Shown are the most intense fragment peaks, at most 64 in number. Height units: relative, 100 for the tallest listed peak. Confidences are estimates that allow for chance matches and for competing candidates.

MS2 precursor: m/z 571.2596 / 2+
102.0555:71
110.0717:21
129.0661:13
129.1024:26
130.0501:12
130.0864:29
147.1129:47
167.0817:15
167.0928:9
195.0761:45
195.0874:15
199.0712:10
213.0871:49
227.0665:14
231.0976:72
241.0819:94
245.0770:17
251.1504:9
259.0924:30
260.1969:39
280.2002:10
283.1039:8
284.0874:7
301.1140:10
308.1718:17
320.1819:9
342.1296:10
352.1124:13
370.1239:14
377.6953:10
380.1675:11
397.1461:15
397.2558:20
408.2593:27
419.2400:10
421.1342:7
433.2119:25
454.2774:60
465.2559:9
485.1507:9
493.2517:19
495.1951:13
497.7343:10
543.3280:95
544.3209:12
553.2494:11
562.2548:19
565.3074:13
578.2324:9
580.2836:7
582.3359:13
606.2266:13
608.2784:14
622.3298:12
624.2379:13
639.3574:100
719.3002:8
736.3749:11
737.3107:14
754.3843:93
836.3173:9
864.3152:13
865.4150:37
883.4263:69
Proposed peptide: EEEN(+0.98)GQGHLK
Match probability: 99%
Mods: deamidation on N4
Formula: C46H72N14O20
Precursor mass error: -0.1 ppm
Protein: Phosphorylated adapter RNA export protein (PHAX, Q9H814)
Taxon: Homo sapiens
Neutral mass: 1140.505 Da
Fragment annotation: 639.3574 y6, 241.0819 b2-H2O, 754.3843 y7, 231.0976 a2, 102.0555 a1, 883.4263 y8, 454.2774 y4, 147.1129 y1, 260.1969 y2, 865.4150 y8-H2O, 259.0924 b2, 130.0864 y1-NH3, 129.1024 y1-H2O, 433.2119 y8-H2O++, 110.0717 immonium H, 397.2558 y3, 562.2548 parent-H2O++, 245.0770 EN(+0.98) internal, 308.1718 GHL internal, 195.0874 GH internal, 227.0665 EN(+0.98)-H2O internal, 370.1239 b3-H2O, 565.3074 y5-NH3, 582.3359 y5, 864.3152 b8-H2O, 622.3298 y6-NH3, 380.1675 GQGH internal, 301.1140 N(+0.98)GQ internal, 497.7343 y9-H2O++, 377.6953 y7++, 251.1504 HL internal, 320.1819 y6++, 167.0928 GH-CO internal, 485.1507 b4-H2O

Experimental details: The sample comes from Homo sapiens. Sample details: strain: HEK293; material: cells; extract: total proteome; method: SILAC labelling; fraction: 04. Protein cleavage by trypsin. Fragmentation by HCD.